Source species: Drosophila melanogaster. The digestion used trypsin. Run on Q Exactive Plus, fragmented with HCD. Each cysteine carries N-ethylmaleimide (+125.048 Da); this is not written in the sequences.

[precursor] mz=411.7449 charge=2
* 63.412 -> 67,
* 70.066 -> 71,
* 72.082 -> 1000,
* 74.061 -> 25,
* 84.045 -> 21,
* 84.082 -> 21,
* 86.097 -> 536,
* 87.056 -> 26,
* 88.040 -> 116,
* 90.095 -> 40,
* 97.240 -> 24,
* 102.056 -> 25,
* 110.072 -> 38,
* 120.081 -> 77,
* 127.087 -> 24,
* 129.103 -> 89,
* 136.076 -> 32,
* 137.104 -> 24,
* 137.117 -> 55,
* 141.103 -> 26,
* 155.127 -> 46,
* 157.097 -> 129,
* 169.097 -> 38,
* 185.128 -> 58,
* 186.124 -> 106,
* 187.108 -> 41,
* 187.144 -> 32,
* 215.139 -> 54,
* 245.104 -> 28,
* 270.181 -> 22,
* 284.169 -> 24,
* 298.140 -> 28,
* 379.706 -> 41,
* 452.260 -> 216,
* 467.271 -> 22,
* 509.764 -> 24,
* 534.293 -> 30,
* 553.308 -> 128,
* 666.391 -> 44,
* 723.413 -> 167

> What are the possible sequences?
VGITPAEK[Label:13C(6)15N(2)]
Estimated probability: 99%

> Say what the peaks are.
imm(V) at 72.082, imm(L/I) at 86.097, y_4 at 452.260, y_7 at 723.413, b_2 at 157.097, y_5 at 553.308, a_2 at 129.103, imm(P) at 70.066, y_1-H2O at 137.117, IT internal at 215.139, y_1 at 155.127, y_6 at 666.391, PA internal at 169.097, IT-CO internal at 187.144, PAE internal at 298.140, PA-CO internal at 141.103, imm(E) at 102.056, imm(T) at 74.061, y_2 at 284.169, b_3 at 270.181, imm(E-H2O) at 84.045

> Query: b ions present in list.
b2 and b3.

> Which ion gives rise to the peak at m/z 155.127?
The annotation at m/z 155.127 is y_1, which stands for the last residue (K), charge 1+.